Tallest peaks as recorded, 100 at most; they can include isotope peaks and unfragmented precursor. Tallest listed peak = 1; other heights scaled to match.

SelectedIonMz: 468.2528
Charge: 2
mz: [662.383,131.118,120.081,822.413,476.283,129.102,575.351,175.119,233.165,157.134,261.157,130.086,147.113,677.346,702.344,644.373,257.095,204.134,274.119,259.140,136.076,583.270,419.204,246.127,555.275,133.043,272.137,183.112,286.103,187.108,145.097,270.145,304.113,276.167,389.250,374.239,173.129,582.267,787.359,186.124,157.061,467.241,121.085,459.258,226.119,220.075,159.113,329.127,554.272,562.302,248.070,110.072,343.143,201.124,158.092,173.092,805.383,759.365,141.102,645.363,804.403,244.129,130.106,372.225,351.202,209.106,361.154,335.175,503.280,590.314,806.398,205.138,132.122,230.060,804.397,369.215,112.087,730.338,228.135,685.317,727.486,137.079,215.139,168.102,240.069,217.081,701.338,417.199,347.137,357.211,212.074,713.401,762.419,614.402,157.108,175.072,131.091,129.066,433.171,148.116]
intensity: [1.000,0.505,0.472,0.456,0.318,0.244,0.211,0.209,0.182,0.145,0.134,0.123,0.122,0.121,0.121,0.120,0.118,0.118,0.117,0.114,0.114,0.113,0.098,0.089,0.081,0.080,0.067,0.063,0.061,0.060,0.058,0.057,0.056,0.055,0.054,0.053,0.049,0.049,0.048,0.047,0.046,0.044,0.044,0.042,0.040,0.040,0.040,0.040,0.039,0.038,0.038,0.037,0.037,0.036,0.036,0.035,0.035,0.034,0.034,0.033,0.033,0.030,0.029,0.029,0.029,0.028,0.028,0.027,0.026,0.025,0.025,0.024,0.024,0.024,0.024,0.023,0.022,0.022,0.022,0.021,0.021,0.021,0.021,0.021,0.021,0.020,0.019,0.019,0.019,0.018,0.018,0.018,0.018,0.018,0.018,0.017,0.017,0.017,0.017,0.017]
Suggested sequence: LC[Carbamidomethyl]SVSLTR - 0.99
Modifications: carbamidomethylation on C2; Molecular formula: C38H70N12O13S; Intensity explained: 40%; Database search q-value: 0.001; Precursor neutral mass: 934.491 Da
Fragment matches: y1 at 175.119, y2 at 276.167, y3 at 389.250, y4 at 476.283, y5 at 575.351, y6 at 662.383, y7 at 822.413, b2 at 274.119, b3 at 361.154, y1-H2O at 157.108, y1-NH3 at 158.092, y2-NH3 at 259.140, y3-NH3 at 372.225, y4-NH3 at 459.258, y6-H2O at 644.373, y6-NH3 at 645.363, y7-H2O at 804.403, y7-NH3 at 805.383, b3-H2O at 343.143, a2 at 246.127, int(C[Carbamidomethyl]SV-H2O) at 329.127, int(C[Carbamidomethyl]SV) at 347.137, immonium R-NH3 at 112.087, immonium C(cam) at 133.043

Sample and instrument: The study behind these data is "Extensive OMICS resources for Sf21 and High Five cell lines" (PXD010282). Organisms in this study: Spodoptera frugiperda and Trichoplusia ni. Conditions of this sample: strain: Sf21; material: cells; extract: tryptic peptides, high pH reversed-phase prefractionated; method: MaxQuant Andromeda peak list, HCD FTMS. Digestion: trypsin. These are deconvoluted peaks, so an ion of higher charge, the precursor included, can appear at its 1+ m/z.